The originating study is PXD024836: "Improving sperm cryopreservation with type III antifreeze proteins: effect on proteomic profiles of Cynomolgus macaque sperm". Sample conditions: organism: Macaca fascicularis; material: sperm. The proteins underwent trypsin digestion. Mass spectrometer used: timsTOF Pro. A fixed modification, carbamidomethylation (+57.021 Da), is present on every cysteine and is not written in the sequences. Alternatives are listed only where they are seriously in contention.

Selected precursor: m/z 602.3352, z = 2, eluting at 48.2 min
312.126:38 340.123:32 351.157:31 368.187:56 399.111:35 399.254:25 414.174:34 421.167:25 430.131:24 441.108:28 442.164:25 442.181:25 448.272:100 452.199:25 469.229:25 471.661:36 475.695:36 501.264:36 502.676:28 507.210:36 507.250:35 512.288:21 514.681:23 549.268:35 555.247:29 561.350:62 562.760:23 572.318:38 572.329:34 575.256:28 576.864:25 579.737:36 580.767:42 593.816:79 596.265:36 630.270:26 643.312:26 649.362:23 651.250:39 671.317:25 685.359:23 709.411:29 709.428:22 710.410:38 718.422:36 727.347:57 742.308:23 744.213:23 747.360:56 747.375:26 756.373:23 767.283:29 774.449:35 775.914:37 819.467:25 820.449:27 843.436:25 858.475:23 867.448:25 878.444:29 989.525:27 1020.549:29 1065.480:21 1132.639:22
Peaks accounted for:
351.157,b4-17
368.187,b4
448.272,y4
501.264,y9-18(2+)
561.350,y5
593.816,parent-17(2+)
643.312,b6
819.467,y7-17
843.436,b8
1132.639,y10
ID: ALS(-18.01)NQFISITK, moderate / ALS(-18.01)NQFISLTK, very weak
Mass alone cannot separate the I and L versions.